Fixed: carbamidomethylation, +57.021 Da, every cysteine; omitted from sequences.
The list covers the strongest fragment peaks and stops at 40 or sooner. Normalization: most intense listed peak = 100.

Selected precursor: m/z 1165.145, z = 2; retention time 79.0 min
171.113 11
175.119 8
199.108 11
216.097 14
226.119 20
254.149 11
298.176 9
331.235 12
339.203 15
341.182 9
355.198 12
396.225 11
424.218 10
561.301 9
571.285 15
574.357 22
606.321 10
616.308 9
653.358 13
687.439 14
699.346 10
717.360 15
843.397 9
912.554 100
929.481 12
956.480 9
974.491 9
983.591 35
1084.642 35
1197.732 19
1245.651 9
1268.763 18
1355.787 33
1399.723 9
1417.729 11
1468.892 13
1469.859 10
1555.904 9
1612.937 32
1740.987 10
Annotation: {"y9": 912.554, "y10": 983.591, "y11": 1084.642, "y14": 1355.787, "y17": 1612.937, "y6": 574.357, "internal-PQ": 226.119, "y12": 1197.732, "y13": 1268.763, "b6-H2O": 571.285, "b7": 717.360, "internal-PQL": 339.203, "y7": 687.439, "y15": 1468.892, "b4": 355.198, "y3": 331.235, "b2": 199.108, "a2": 171.113, "b15": 1417.729, "internal-PQLG": 396.225, "internal-PVG": 254.149, "b5-H2O": 424.218, "b7-H2O": 699.346, "y18": 1740.987, "b10-H2O": 956.480, "b3": 298.176, "b13": 1245.651, "b9-H2O": 843.397, "b10": 974.491, "y16": 1555.904, "internal-PVGS": 341.182, "internal-PVGSFQ": 616.308, "b15-H2O": 1399.723}
Proposed peptides:
#1 TPVGSFQGSLSALTAPQLGSVAIK - near certain
Modified residues: none; Chemical formula: C104H173N27O33; Share of listed intensity explained: 88%; From protein: acetyl-CoA C-acetyltransferase (DPMN_055698, A0A9D4CQF0); Taxon: Dreissena polymorpha; Measured neutral mass: 2328.275 Da

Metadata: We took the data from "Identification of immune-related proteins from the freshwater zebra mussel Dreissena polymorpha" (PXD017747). Sample source (organism): Dreissena polymorpha. Cleaved with trypsin. Recorded on Q Exactive HF.